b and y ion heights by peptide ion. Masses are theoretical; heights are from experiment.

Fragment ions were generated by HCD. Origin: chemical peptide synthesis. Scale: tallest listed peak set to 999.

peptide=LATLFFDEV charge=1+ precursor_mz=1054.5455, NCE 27
185.1284 <54>(b2)  247.1288 <130>(y2)  286.1761 <738>(b3)
362.1558 <266>(y3)  399.2602 <563>(b4)  509.2242 <280>(y4)
546.3286 <999>(b5)  656.2926 <898>(y5)  693.3970 <468>(b6)
769.3767 <231>(y6)  808.4240 <591>(b7)  870.4244 <222>(y7)
937.4666 <450>(b8)

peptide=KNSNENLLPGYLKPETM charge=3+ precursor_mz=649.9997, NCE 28
150.0583 <56>(y1)  251.1060 <46>(y2)  287.1350 <9>(b5^2)
344.1565 <112>(b6^2)  380.1486 <5>(y3)  400.6985 <164>(b7^2)
441.2255 <6>(y7^2)  457.2405 <15>(b8^2)  477.2014 <96>(y4)
505.7669 <6>(b9^2)  518.2626 <999>(y9^2)  573.2627 <41>(b5)
574.8046 <40>(y10^2)  605.2963 <100>(y5)  687.3057 <304>(b6)
718.3804 <75>(y6)  800.3897 <638>(b7)  849.4465 <8>(b15^2)
881.4437 <56>(y7)  913.4738 <398>(b8)  938.4652 <102>(y8)
1035.5179 <689>(y9)  1067.5480 <10>(b10)  1148.6021 <5>(y10)
1230.6113 <6>(b11)  1343.6954 <5>(b12)

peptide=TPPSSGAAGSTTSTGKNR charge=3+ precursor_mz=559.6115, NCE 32
175.1190 <12>(y1)  199.1077 <137>(b2)  288.1666 <16>(y5^2)
289.1619 <11>(y2)  331.6826 <22>(y6^2)  382.2065 <13>(y7^2)
432.7303 <12>(y8^2)  470.2245 <12>(b5)  474.2783 <38>(y4)
540.2756 <26>(y11^2)  575.3260 <38>(y5)  604.3049 <50>(y13^2)
647.8209 <100>(y14^2)  662.3580 <60>(y6)  691.3369 <141>(y15^2)
739.8633 <999>(y16^2)  763.4057 <61>(y7)  788.3897 <25>(y17^2)
864.4534 <23>(y8)  951.4854 <17>(y9)  1008.5068 <55>(y10)
1079.5439 <35>(y11)